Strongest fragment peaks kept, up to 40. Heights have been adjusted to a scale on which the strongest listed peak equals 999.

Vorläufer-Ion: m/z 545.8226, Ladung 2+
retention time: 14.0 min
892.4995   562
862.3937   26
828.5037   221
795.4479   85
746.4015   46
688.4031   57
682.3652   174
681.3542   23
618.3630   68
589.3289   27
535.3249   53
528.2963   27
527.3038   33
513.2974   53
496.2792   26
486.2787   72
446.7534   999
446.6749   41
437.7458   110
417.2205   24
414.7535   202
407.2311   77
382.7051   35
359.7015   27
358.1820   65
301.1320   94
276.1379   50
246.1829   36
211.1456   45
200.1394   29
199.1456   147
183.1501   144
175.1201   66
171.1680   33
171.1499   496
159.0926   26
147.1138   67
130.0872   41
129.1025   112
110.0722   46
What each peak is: 147.1138 (y1 +K) | 407.2311 (y3 +PY) | 535.3249 (y4 +K) | 682.3652 (y5 +M[Oxidation]) | 795.4479 (y6 +I) | 892.4995 (y7 +P) | 446.7534 (y7 2+) | 199.1456 (b2 +VV) | 129.1025 (y1-H2O) | 130.0872 (y1-NH3) | 618.3630 (y5-CH4SO) | 828.5037 (y7-CH4SO) | 414.7535 (y7-CH4SO 2+) | 171.1499 (a2) | 183.1501 (PI-CO internal) | 211.1456 (PI internal) | 276.1379 (M[Oxidation]K internal) | 358.1820 (PIM[Oxidation] internal) | 486.2787 (PIM[Oxidation]K internal)
ID: VVPIM[Oxidation]KPYK (confident)
Mods: oxidation on M5 | Formula: C52H87N11O12S | Theoretical neutral mass: 1089.6256 Da | Explained intensity: 81% | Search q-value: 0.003 | Residues the ladder does not order: P7-Y8

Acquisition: The sample was prepared from Desulfofundulus sp. TPOSR. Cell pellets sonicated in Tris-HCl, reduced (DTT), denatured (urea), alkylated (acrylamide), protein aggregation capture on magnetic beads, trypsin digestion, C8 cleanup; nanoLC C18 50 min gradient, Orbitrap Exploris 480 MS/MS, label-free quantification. Conditions of this sample: strain: TPOSR (DSM 110707); genome: GCF_011393055.1; material: cells; treatment: lactate (20 mM) as electron donor; time: mid-exponential phase. Protease for the digest: trypsin. Peptides were fragmented with HCD and the spectra were recorded on Orbitrap Exploris 480.